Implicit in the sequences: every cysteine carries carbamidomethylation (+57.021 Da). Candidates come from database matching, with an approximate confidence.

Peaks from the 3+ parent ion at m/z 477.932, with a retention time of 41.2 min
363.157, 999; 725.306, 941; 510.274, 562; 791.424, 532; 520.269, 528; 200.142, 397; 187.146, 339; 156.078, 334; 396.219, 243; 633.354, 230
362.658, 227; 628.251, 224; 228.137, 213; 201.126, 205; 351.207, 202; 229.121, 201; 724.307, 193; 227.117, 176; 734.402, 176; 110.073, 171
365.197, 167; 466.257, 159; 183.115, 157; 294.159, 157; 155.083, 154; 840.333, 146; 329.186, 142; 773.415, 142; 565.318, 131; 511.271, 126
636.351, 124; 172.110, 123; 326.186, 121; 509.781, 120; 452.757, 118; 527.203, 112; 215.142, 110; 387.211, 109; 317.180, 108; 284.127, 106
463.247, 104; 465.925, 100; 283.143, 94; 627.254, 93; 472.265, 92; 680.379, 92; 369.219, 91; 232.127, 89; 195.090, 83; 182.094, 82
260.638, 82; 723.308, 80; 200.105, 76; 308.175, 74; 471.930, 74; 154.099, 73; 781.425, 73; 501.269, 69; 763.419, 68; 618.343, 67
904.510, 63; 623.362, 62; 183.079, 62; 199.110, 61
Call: QATINIGTIGHVAH
ID confidence: very strong, 99%
Could also be: -
PTMs: none; Share of listed intensity explained: 58%; Precursor neutral mass: 1430.774 Da; Stretches of unproven order: Q1-A2, T3-I4
Ions assigned: {"510.274": "b5-H2O+", "791.424": "y8+", "520.269": "y5+", "200.142": "int(IN-CO)", "187.146": "int(TI-CO)", "156.078": "y1+", "396.219": "y8++", "633.354": "y6+", "228.137": "int(IN)", "227.117": "y2+", "734.402": "y7+", "110.073": "Imm-H", "365.197": "int(GHVA)", "294.159": "int(GHV)", "329.186": "int(TIN)", "773.415": "y8-H2O+", "172.110": "a2+", "326.186": "y3+", "509.781": "y10++", "452.757": "y9++", "215.142": "int(TI)", "387.211": "y8-H2O++", "317.180": "y6++", "284.127": "b3-NH3+", "463.247": "y4+", "283.143": "b3-H2O+", "472.265": "parent-H2O+++ M+1", "680.379": "b7-H2O+", "232.127": "y4++", "195.090": "int(GH)", "182.094": "b2-H2O+", "260.638": "y5++", "200.105": "b2+", "308.175": "y3-H2O+", "471.930": "parent-H2O+++", "781.425": "b8-H2O+", "501.269": "y10-NH3++", "904.510": "y9+", "623.362": "b6-H2O+", "183.079": "b2-NH3+"}

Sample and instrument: Species of origin: Homo sapiens. Fragmentation used: HCD.